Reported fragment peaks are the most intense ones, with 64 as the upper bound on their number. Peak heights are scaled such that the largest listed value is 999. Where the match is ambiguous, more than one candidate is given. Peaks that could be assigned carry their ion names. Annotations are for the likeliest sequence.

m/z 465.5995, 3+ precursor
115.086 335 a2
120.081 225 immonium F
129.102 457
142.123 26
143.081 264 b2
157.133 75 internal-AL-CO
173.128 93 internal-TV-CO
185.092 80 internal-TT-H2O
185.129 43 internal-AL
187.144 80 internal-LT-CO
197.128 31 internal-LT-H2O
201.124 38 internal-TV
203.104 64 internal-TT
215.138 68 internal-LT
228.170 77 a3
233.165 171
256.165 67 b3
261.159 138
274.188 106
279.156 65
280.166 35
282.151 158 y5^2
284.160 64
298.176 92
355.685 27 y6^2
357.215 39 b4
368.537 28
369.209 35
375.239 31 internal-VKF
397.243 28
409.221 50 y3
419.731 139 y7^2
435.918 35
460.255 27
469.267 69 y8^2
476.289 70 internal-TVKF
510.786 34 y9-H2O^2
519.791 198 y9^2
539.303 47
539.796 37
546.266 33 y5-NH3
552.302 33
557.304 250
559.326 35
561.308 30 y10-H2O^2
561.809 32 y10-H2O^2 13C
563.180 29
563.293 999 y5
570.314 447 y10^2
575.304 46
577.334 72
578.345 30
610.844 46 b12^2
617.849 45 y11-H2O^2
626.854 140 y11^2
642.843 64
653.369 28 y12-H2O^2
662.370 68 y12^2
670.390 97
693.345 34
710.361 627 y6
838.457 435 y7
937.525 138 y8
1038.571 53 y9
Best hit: AALTTVKFPGFSR 99%
PTMs: none
Elemental formula: C65H103N17O17
Theoretical neutral mass: 1393.7718 Da
Cleavages seen: 10 of 12
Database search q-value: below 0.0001
From protein: Iron-sulfur cluster carrier protein (Amuc_2037, B2UP76)
Protein positions: 14-26
Precursor neutral mass: 1393.777 Da

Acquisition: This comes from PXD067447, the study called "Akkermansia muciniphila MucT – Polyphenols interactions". The sample under study is from Akkermansia muciniphila ATCC BAA-835. The sample: strain: MucT (ATCC BAA-835); material: cells; medium: basal medium; treatment: vehicle control; time: 21 h. Protein cleavage by trypsin. Mass spectrometer: Orbitrap Exploris 480. Fragmentation method: HCD.